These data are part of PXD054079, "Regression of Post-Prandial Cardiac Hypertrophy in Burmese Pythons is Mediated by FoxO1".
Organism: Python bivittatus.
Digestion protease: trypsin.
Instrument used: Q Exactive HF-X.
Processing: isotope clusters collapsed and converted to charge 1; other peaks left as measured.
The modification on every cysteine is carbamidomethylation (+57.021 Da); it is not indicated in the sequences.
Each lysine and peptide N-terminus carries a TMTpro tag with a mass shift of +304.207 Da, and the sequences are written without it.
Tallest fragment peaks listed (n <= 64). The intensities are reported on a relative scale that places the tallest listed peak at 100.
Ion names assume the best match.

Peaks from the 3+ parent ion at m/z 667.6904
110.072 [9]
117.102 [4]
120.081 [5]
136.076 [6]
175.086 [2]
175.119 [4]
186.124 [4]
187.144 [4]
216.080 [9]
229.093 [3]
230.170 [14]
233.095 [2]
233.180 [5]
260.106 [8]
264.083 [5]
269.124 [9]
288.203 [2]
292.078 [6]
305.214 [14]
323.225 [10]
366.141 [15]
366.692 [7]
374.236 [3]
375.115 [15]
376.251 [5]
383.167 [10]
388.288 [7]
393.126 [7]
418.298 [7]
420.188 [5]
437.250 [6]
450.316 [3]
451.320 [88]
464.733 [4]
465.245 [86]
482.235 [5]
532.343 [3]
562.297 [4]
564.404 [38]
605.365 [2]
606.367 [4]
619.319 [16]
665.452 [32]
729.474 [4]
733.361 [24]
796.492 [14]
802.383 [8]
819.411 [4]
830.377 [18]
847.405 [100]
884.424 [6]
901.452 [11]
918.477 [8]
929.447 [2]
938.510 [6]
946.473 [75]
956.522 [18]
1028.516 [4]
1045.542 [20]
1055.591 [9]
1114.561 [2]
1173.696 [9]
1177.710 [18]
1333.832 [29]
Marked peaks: y1 +K at 451.32, y2 +L at 564.40, y3 +T at 665.45, y4 +M at 796.49, y5 +C at 956.52, y6 +V at 1055.59, b1 +C at 465.25, b2 +P at 562.30, b3 +G at 619.32, b4 +N at 733.36, b5 +N at 847.41, b6 +V at 946.47, b7 +V at 1045.54, y5-H2O at 938.51, b5-NH3 at 830.38, b6-NH3 at 929.45, b7-NH3 at 1028.52, a1 at 437.25, a5 at 819.41, a6 at 918.48, internal NN at 229.09, internal MT at 233.10, internal VC at 260.11, internal CM-CO at 264.08, internal PGN at 269.12, internal CM at 292.08, internal CMT-H2O at 375.12, internal PGNN at 383.17, internal CMT at 393.13, internal PGNNV at 482.24, tag ion at 305.21
Top candidate: CPGNNVVCMTLK [0.99]
PTMs: only the fixed ones
Calculated monoisotopic mass: 2000.0503 Da
Matched intensity: 74%
Cleavages seen: 11 of 11
Source protein: Phospholipase A2 inhibitor subunit gamma B-like (LOC107326311, A0A9F3QSR7)
Residues: 41-52
Order not shown by the fragments: none